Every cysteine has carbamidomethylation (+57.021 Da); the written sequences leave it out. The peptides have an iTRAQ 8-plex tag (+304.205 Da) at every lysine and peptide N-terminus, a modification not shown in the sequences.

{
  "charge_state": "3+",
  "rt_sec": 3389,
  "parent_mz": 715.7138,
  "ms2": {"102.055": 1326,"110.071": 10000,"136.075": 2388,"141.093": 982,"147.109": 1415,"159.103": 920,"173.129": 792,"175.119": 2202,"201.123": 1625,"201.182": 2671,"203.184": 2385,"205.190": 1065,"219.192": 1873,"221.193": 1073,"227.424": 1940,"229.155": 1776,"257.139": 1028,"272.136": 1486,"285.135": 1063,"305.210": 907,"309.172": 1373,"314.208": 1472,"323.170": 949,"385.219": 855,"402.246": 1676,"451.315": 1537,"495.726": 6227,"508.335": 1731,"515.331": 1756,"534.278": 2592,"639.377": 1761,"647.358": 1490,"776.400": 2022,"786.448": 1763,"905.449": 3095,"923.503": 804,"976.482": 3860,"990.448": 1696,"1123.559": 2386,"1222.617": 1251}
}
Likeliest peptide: NDLEEAFVHFMGK [0.99]
Mods: only the fixed ones | Calculated mass: 2144.1186 Da | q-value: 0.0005 | Order not fixed by the main ion series: N1-D2
Peak labels: 102.055 immonium E, 110.071 immonium H, 257.139 internal-HF-CO, 285.135 internal-HF, 305.210 intact tag, 385.219 y4-NH3++, 451.315 y1+, 508.335 y2+, 534.278 b2+, 639.377 y3+, 647.358 b3+, 776.400 b4+, 786.448 y4+, 905.449 b5+, 923.503 y5+, 976.482 b6+, 1123.559 b7+, 1222.617 b8+

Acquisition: The sample analysed here came from Capra hircus. The sample: strain: Anhui white goat; material: ovary; itraq mix: prepubertal and pubertal ovaries. Protein cleavage by trypsin. Source instrument: Q Exactive HF.